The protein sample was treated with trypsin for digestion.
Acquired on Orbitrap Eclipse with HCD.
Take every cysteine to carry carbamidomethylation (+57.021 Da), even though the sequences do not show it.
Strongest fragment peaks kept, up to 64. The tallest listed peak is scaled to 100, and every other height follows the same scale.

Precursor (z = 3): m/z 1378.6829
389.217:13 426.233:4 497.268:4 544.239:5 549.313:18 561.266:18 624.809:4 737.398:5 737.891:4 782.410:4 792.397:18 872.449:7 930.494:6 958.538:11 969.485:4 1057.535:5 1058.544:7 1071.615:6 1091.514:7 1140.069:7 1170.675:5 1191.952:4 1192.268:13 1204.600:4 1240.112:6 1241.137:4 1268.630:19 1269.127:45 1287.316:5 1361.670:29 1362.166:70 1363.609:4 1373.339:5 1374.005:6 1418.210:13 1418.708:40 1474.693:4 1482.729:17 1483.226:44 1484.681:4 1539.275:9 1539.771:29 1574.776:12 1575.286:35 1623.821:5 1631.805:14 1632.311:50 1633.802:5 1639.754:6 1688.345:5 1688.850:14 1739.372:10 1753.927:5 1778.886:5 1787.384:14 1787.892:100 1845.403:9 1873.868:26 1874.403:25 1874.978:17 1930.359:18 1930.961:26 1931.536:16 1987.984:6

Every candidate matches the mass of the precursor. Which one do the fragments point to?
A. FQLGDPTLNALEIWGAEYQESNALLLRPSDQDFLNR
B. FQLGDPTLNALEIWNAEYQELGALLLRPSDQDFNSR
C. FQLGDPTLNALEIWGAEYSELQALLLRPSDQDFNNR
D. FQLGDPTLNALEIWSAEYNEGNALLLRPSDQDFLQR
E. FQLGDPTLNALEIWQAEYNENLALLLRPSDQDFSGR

A, that is, FQLGDPTLNALEIWGAEYQESNALLLRPSDQDFLNR.

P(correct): 99%
Peak identities: 389.217 -> b3+; 426.233 -> int. PTLN; 497.268 -> int. PTLNA; 544.239 -> b5-NH3+; 549.313 -> y4+; 561.266 -> b5+; 737.398 -> y12++; 792.397 -> y6+; 872.449 -> b8+; 969.485 -> b9-NH3+; 1057.535 -> b10+; 1058.544 -> y18++; 1091.514 -> y9+; 1140.069 -> y19++; 1204.600 -> y20++; 1240.112 -> y21++; 1268.630 -> y22++; 1269.127 -> y22++ isotope; 1361.670 -> y23++; 1362.166 -> y23++ isotope; 1418.210 -> y24++; 1418.708 -> y24++ isotope; 1482.729 -> y25++; 1483.226 -> y25++ isotope; 1539.275 -> y26++; 1539.771 -> y26++ isotope; 1574.776 -> y27++; 1575.286 -> y27++ isotope; 1631.805 -> y28++; 1632.311 -> y28++ isotope; 1688.345 -> y29++; 1688.850 -> y29++ isotope; 1753.927 -> y15-H2O+; 1778.886 -> y31-NH3++; 1787.384 -> y31++; 1987.984 -> y17+